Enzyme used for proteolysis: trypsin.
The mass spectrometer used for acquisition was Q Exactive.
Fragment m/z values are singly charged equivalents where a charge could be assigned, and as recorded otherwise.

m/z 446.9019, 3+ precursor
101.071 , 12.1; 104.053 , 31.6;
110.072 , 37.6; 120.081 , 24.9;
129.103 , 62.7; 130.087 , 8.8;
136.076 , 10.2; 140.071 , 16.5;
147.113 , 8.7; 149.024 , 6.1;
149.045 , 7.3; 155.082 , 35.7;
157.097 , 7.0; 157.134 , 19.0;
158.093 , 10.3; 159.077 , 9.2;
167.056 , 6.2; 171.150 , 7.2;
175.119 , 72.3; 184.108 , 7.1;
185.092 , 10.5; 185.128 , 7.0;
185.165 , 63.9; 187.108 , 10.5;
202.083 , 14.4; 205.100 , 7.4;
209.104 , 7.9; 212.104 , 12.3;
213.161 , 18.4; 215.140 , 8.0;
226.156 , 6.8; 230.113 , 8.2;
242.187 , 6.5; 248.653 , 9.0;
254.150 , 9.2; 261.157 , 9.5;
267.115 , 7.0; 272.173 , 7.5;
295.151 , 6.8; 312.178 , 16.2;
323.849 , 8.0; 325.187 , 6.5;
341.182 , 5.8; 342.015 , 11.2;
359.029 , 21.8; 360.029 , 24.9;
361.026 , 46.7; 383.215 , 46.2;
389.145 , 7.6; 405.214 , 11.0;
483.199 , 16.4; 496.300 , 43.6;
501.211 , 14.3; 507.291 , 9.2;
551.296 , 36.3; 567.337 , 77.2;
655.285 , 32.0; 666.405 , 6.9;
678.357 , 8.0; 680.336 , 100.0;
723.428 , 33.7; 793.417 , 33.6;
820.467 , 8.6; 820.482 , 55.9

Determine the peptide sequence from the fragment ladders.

The neutral mass of the precursor (m/z 446.9019, 3+) is 1337.684 Da.

The y ladder begins at 19.018 (water plus a proton) and is read from the C-terminus:
y1 175.119: +156.101 = R
y2 312.178: +137.059 = H
y3 383.215: +71.037 = A
y4 496.300: +113.085 = L/I
y5 567.337: +71.037 = A
y6 666.405: +99.068 = V
y7 723.428: +57.023 = G
y8 820.482: +97.054 = P
Whole peptide (MH+) minus the last y ion: 518.21 = a gap (residues unknown)

Partial sequence: (518.21 Da)PGVALAHR. Read L as L or I.

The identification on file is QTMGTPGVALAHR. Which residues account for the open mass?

- QTMGT: calculated 518.216, observed 518.21
The whole peptide comes to 1337.687 Da, against 1337.684 measured.

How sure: high
Ions assigned:
- 101.07: a1
- 104.05: imm(M)
- 110.07: imm(H)
- 129.10: int(GV-CO)
- 155.08: int(PG)
- 157.10: int(GV)
- 157.13: int(AL-CO)
- 158.09: y1-NH3
- 159.08: int(GT)
- 175.12: y1
- 185.13: int(AL)
- 209.10: int(AH)
- 212.10: b2-H2O
- 230.11: b2
- 248.65: y4++
- 254.15: int(PGV)
- 295.15: y2-NH3
- 312.18: y2
- 325.19: int(PGVA)
- 383.22: y3
- 496.30: y4
- 501.21: b5-H2O
- 567.34: y5
- 655.29: b7-H2O
- 666.41: y6
- 723.43: y7
- 820.48: y8